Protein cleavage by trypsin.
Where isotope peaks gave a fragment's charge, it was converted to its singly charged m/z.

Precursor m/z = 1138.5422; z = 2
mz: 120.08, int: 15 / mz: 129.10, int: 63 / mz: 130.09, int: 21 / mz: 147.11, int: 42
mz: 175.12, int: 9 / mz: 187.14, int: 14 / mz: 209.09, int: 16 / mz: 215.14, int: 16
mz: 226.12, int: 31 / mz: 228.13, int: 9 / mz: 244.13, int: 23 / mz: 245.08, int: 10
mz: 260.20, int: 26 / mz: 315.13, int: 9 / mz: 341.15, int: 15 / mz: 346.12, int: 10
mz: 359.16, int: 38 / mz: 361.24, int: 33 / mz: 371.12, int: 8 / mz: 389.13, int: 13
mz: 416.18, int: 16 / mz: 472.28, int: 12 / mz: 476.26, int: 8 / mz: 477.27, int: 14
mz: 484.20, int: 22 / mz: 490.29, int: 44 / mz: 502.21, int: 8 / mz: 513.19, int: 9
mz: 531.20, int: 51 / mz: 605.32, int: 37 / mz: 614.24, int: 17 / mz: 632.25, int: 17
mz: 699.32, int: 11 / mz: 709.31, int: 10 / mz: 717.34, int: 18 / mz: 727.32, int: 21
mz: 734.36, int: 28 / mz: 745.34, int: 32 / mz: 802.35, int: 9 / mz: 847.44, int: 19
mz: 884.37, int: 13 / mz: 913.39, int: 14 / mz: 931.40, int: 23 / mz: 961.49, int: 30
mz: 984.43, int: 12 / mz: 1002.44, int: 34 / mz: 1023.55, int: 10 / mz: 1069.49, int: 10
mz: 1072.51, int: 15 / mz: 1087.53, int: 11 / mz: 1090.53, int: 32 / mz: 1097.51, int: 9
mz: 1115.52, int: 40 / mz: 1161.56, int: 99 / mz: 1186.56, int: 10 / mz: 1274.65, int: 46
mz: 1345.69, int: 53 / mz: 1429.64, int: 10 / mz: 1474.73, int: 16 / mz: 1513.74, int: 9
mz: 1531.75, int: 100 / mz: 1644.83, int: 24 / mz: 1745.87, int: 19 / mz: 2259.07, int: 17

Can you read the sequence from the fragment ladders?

The precursor sits at m/z 1138.5422 with charge 2+, so the neutral mass is 2275.070 Da.

The y-ion series, read from the C-terminus, with a start of 19.018 (water plus a proton):
y1 147.11: +128.09 = K
y2 260.20: +113.09 = L/I
y3 361.24: +101.04 = T
y4 490.29: +129.05 = E
y5 605.32: +115.03 = D
y6 734.36: +129.04 = E
y7 847.44: +113.08 = L/I
y8 961.49: +114.05 = N
y9 1090.53: +129.04 = E
y10 1161.56: +71.03 = A
y11 1274.65: +113.09 = L/I
y12 1345.69: +71.04 = A
y13 1474.73: +129.04 = E
y14 1531.75: +57.02 = G
y15 1644.83: +113.08 = L/I
y16 1745.87: +101.04 = T
What remains between the final y ion and the whole peptide (MH+)? 530.21 = an open gap

b series, reading in from the N-terminus, initial value a proton (1.007):
b2 244.13: +243.12 = a gap consistent with D + K, or R + S
b3 359.16: +115.03 = D
b4 416.18: +57.02 = G
b5 531.20: +115.02 = D
b6 632.25: +101.05 = T
b7 745.34: +113.09 = L/I
b8 802.35: +57.01 = G
b9 931.40: +129.05 = E
b10 1002.44: +71.04 = A
b11 1115.52: +113.08 = L/I
b12 1186.56: +71.04 = A
b14 1429.64: +243.08 = a gap consistent with D + Q, or E + N

What the steps support is [243.12]DGDTLGEALAENLEDETLK; they leave the rest open. Mass does not tell L from I, so L stands for either.

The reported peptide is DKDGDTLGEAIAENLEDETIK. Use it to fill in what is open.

DK accounts for the 243.12 gap (calc. 243.122).
Its calculated mass is 2275.070 Da, and the precursor gives 2275.070.

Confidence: 0.99
Identified fragments:
129.10: y1-H2O
130.09: y1-NH3
147.11: y1
187.14: int. TL-CO
215.14: int. TL
226.12: b2-H2O
228.13: int. NL
244.13: b2
245.08: int. ED
260.20: y2
315.13: int. AEN
341.15: b3-H2O
346.12: int. DET
359.16: b3
361.24: y3
389.13: int. DGDT
416.18: b4
472.28: y4-H2O
490.29: y4
513.19: b5-H2O
531.20: b5
605.32: y5
614.24: b6-H2O
632.25: b6
717.34: a7
727.32: b7-H2O
734.36: y6
745.34: b7
802.35: b8
847.44: y7
913.39: b9-H2O
931.40: b9
961.49: y8
984.43: b10-H2O
1002.44: b10
1072.51: y9-H2O
1087.53: a11
1090.53: y9
1097.51: b11-H2O
1115.52: b11
1161.56: y10
1186.56: b12
1274.65: y11
1345.69: y12
1429.64: b14
1474.73: y13
1513.74: y14-H2O
1531.75: y14
1644.83: y15
1745.87: y16